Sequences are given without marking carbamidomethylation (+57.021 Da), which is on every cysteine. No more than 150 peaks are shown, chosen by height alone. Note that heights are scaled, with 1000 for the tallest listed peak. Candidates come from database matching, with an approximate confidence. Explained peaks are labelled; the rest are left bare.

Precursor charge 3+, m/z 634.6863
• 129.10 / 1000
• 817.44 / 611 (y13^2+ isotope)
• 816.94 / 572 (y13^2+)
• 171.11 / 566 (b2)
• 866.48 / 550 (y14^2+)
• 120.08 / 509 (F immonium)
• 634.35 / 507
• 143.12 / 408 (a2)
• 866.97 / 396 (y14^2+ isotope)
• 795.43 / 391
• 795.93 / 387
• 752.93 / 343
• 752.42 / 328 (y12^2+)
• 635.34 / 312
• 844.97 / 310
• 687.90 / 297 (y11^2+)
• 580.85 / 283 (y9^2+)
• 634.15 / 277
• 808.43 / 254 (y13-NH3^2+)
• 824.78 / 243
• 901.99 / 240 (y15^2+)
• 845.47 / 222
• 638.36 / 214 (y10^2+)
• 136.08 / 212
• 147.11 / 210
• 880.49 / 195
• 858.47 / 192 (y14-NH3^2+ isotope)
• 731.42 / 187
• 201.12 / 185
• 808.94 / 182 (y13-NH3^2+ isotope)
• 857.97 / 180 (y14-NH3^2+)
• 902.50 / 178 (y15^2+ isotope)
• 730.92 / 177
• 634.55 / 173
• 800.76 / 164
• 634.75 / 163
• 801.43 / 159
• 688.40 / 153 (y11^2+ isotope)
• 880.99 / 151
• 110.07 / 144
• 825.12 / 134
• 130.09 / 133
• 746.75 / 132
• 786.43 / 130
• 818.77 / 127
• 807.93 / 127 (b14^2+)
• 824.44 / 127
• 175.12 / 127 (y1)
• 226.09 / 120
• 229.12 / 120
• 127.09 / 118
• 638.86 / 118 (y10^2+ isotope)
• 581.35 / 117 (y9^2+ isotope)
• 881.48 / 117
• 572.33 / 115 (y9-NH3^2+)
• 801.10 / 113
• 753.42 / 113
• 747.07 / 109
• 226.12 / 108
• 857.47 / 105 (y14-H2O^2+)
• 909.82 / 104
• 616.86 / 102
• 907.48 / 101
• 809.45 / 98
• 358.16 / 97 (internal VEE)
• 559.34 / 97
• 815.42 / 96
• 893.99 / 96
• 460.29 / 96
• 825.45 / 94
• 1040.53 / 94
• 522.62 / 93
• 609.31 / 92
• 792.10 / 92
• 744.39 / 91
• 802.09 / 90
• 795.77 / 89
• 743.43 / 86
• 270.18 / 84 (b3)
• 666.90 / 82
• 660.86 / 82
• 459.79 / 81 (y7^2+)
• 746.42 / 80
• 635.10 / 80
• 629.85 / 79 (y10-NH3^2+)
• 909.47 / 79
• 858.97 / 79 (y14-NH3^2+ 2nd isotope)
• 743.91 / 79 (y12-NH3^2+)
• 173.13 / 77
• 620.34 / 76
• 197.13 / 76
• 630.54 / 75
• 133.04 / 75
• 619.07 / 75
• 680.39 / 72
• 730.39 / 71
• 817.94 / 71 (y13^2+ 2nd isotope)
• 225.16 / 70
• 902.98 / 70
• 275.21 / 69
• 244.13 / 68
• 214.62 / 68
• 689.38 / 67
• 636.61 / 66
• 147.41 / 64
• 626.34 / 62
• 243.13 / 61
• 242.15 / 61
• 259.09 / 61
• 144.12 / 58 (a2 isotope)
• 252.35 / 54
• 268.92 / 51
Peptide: VAVEEVDLEGK[Carbamyl]FVRLR
Chance of being right: 80%
Other possibilities: -

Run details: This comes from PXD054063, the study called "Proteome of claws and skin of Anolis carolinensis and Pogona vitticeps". Organisms in this study: Anolis carolinensis and Pogona vitticeps. The study tests whether genes linked to claws (hair keratin homologs and epidermal differentiation complex genes EDYM1 and EDCCs) are expressed as proteins in lizard claws. Claws or claw-bearing toes and skin of the green anole and bearded dragon were compared by shotgun proteomics. Recorded for this sample: material: back skin. Protease used: trypsin. MS instrument: Orbitrap Exploris 480 | fragmentation: HCD.